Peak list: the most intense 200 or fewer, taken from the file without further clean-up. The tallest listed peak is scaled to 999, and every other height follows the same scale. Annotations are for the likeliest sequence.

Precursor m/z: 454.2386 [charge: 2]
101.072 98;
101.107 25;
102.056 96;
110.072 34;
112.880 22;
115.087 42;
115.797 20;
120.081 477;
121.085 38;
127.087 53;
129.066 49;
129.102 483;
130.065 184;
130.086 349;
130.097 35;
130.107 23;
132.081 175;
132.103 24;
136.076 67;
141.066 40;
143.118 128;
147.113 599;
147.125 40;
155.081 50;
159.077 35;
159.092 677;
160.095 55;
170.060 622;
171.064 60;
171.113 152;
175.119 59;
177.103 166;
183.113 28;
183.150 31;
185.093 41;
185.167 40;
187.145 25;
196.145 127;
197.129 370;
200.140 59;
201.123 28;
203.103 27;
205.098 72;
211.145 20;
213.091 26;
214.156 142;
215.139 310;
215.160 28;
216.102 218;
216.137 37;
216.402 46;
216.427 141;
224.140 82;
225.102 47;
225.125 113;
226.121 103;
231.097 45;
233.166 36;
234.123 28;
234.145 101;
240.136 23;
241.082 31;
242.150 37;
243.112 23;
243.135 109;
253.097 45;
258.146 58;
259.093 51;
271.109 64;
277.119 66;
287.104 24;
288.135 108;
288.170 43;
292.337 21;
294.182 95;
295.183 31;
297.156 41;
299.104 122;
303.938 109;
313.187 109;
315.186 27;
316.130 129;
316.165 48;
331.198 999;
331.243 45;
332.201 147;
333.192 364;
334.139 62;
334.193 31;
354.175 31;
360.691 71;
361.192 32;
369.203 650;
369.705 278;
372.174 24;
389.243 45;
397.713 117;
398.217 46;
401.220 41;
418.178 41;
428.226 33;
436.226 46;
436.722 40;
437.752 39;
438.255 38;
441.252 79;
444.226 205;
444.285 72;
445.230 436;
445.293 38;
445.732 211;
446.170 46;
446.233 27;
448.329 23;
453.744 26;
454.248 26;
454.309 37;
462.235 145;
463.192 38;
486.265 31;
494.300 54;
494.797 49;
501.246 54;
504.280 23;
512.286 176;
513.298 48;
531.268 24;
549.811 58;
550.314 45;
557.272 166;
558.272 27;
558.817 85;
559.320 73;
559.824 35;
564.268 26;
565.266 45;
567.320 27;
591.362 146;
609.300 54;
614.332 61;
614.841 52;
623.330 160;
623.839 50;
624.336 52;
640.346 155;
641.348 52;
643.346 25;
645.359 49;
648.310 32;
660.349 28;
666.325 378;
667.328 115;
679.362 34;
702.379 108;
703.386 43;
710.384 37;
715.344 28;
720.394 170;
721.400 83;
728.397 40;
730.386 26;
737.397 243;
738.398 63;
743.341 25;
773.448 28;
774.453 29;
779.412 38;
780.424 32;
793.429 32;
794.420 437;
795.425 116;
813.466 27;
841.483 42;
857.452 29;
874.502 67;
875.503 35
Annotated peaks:
101.072 a1
101.107 Imm-K
102.056 Imm-E
120.081 Imm-F
121.085 Imm-F 13C
129.102 y1-H2O
130.086 y1-NH3
147.113 y1
159.092 Imm-W
160.095 Imm-W 13C
214.156 a2
215.160 a2 13C
224.140 b2-H2O
225.125 b2-NH3
242.150 b2
316.130 internal-GFE-H2O
316.165 y2-NH3
333.192 y2
334.139 internal-GFE
334.193 y2 13C
428.226 b4-H2O
444.226 y3-H2O
445.230 prec-H2O(2+)
445.732 prec-H2O(2+) 13C
446.233 prec-H2O(2+) 13C2
462.235 y3
557.272 b5-H2O
558.272 b5-H2O 13C
609.300 y4
648.310 y5-H2O
666.325 y5
667.328 y5 13C
779.412 y6
Assignment: QLGFEWK
Certainty: secure, 99%
Could also be: -
Modifications: none
Elemental formula: C44H62N10O11
Share of listed intensity explained: 33%
Cleavages seen: 6 of 6
Protein's organism: Mus musculus

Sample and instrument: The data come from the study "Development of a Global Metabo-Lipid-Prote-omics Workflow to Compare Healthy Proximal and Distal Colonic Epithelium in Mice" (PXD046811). Material from Mus musculus was analysed. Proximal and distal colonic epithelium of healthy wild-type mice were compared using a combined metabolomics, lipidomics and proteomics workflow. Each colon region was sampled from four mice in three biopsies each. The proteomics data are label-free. Sample details: genotype: wild type; health: healthy. Digestion was done with trypsin. Measured on Q Exactive HF-X (HCD).